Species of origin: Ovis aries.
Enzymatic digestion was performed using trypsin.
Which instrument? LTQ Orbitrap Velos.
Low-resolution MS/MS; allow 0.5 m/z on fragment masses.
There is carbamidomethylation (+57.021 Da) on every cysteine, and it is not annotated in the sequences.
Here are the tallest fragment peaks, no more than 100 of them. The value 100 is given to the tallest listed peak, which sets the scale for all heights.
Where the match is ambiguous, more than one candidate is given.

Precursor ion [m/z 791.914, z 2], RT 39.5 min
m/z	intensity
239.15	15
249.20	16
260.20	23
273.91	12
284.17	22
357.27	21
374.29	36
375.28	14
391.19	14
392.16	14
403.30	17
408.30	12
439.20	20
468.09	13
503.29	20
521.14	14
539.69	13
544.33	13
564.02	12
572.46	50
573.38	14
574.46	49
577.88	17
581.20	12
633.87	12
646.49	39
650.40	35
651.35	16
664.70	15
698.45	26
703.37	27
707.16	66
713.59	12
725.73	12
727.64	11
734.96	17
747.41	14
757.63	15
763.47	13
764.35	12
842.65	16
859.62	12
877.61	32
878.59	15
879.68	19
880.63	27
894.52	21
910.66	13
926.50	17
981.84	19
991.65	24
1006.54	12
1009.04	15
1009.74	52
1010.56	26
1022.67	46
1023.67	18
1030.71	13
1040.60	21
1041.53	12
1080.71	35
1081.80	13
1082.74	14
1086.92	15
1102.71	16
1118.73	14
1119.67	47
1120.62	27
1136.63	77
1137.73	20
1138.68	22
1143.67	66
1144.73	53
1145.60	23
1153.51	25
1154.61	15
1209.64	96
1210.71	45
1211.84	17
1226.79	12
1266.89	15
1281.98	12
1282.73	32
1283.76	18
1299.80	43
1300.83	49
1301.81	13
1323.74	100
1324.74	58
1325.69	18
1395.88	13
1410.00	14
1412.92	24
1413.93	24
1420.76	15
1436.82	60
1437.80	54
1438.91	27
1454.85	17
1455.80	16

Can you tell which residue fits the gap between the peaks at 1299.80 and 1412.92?
The difference is 113.12, which corresponds to leucine or isoleucine (L/I), residue mass 113.08.

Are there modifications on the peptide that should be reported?
No modification to report.

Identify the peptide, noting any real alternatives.
AVLYNYREAENLK, secure

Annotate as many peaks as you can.
y2 260.20
b3 284.17
y3 374.29
y4 503.29
b5-NH3 544.33
y5 574.46
y10++ 650.40
y6 703.37
y11++ 707.16
y7 859.62
b7 880.63
b8-H2O 991.65
b8 1009.74
b8 13C 1010.56
y8 1022.67
y8 13C 1023.67
b9 1080.71
b9 13C 1081.80
y9 1136.63
y9 13C 1137.73
b10 1209.64
b10 13C 1210.71
y10 1299.80
b11 1323.74
b11 13C 1324.74
y11 1412.92
y11 13C 1413.93
b12 1436.82
b12 13C 1437.80

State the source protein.
Complement C3 (JEQ12_016412, A0A836AC75), residues 823 to 835; number of other genes with the same peptide: 1.

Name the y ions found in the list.
y2, y3, y4, y5, y6, y7, y8, y9, y10 and y11.

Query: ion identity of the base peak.
The m/z 1323.74 peak is b11, meaning the first 11 residues (AVLYNYREAEN), charge 1+.